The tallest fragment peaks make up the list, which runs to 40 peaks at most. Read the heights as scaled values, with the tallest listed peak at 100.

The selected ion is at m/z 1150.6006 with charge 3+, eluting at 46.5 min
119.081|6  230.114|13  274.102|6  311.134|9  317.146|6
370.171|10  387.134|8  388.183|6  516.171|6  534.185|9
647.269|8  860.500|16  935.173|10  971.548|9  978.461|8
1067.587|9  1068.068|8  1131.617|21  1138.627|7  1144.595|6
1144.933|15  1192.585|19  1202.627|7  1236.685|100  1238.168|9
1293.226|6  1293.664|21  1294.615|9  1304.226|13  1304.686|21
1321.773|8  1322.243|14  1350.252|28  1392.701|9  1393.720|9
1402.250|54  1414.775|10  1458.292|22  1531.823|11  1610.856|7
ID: TQSAFSEGGLPIGAGLEDLGKGLRSQIGTLYGTR, probable, 90%
Mass error: -4.4 ppm; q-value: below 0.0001; Protein match: NIF system FeS cluster assembly NifU N-terminal domain-containing protein (Amuc_1902, B2UNK0); Organism: Akkermansia muciniphila; Neutral mass: 3448.780 Da
Explained peaks: 1236.685 [y24++]; 1350.252 [y27++]; 1458.292 [y29++]; 1131.617 [y22++]; 860.500 [y16++]; 1144.933 [precursor-NH3+++]; 230.114 [b2+]; 1531.823 [y30++]; 370.171 [b4-H2O+]; 1414.775 [y28++]; 1067.587 [y20++]; 978.461 [b10+]; 1610.856 [y32++]; 274.102 [int SEG]; 317.146 [b3+]; 1293.226 [y25++]; 1144.595 [precursor-H2O+++]; 388.183 [b4+]

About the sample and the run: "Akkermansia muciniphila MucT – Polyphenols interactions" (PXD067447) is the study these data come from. The sample derives from Akkermansia muciniphila ATCC BAA-835. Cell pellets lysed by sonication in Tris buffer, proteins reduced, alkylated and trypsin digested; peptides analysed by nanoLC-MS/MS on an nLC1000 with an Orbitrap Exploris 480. The sample: strain: MucT (ATCC BAA-835); material: cells; medium: basal medium; treatment: vehicle control; time: 21 h. Protein cleavage by trypsin. Instrument used: Orbitrap Exploris 480. Fragmentation used: HCD.